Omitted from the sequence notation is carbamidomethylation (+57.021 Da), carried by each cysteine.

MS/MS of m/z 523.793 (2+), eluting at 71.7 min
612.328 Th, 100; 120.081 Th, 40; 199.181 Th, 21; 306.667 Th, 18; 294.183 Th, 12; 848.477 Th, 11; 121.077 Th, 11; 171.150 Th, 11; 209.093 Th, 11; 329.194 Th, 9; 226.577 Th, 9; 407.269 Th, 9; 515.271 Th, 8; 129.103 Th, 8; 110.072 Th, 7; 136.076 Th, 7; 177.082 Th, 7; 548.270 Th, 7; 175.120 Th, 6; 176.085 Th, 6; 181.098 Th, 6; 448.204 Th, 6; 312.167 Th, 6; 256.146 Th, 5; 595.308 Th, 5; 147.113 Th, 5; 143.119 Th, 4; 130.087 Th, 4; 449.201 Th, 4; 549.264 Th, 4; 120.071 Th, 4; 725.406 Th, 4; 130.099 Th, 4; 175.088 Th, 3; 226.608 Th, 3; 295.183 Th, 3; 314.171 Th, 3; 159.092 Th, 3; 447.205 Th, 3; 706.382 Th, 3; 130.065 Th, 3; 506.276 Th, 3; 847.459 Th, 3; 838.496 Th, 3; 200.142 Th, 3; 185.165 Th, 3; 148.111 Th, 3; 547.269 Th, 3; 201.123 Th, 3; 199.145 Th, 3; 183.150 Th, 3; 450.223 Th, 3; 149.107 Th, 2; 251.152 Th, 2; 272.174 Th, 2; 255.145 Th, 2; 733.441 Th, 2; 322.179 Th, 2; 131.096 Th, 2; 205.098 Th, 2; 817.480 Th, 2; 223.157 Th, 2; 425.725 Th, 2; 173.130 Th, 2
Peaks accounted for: y1 (175.120), y2 (272.174), y3 (329.194), y4 (515.271), y5 (612.328), y5²⁺ (306.667), y6 (725.406), y7 (838.496), b2 (209.093), b3 (322.179), y2-NH3 (255.145), y3-NH3 (312.167), a2 (181.098), a3 (294.183), Imm-W (159.092)
Assignment: (pyro)-QPIIPWGPR
Assignment confidence: 0.99
PTMs: cyclisation to pyroglutamate on the N-terminus
Elemental formula: C51H75N13O11
Theoretical neutral mass: 1045.5709 Da
Backbone bonds with an ion: 7 of 8
Measured neutral mass: 1045.571 Da
Order not shown by the fragments: Q1-P2

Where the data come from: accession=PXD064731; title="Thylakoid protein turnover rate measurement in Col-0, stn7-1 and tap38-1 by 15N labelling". The sample was prepared from Arabidopsis thaliana. The sample: strain: Col-0; genotype: wild type; treatment: 15N metabolic labelling. Enzyme: trypsin. Instrument used: Orbitrap Exploris 240. Fragmentation used: HCD.